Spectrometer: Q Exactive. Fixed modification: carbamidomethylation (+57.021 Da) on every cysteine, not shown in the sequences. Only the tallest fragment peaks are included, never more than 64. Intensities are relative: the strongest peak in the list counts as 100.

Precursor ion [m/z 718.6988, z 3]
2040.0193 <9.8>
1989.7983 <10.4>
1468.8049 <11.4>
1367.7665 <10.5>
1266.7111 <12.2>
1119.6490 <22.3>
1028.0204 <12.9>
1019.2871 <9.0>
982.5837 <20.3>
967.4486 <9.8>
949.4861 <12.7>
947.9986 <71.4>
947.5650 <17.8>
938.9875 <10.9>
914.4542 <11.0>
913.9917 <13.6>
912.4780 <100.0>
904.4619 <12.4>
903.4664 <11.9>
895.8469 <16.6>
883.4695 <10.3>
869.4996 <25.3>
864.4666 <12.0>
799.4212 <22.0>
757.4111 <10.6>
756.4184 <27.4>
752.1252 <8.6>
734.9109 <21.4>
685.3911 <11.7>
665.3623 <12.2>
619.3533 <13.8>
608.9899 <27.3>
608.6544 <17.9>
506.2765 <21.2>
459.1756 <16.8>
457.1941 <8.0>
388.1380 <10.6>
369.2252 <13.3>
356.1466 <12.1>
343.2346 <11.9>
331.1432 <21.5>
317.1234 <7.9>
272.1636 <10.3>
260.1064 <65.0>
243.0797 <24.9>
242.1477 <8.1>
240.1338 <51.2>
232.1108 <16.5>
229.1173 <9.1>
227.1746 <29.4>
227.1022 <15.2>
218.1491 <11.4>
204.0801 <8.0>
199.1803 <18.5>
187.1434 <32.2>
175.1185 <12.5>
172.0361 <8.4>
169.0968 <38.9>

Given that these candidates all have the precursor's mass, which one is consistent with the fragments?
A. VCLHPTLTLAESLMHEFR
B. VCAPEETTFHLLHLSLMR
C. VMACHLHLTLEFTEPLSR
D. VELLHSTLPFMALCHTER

B - VCAPEETTFHLLHLSLMR. Matched fragment ions of the b and y series: 4 for A, 17 for B, 2 for C and 3 for D.

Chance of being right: 0.99
Interpreted peaks: 169.0968 = int AP; 175.1185 = y1; 199.1803 = int LL-CO; 227.1022 = int PE; 227.1746 = int LL; 232.1108 = a2; 260.1064 = b2; 331.1432 = b3; 356.1466 = int PEE; 457.1941 = int PEET; 506.2765 = y4; 608.6544 = y15³⁺; 608.9899 = y15³⁺ isotope; 619.3533 = y5; 734.9109 = y12²⁺; 756.4184 = y6; 757.4111 = y6 isotope; 799.4212 = y13²⁺; 869.4996 = y7; 903.4664 = y15-H2O²⁺; 912.4780 = y15²⁺; 938.9875 = y16-H2O²⁺; 947.9986 = y16²⁺; 982.5837 = y8; 1028.0204 = y17²⁺; 1119.6490 = y9; 1266.7111 = y10; 1367.7665 = y11; 1468.8049 = y12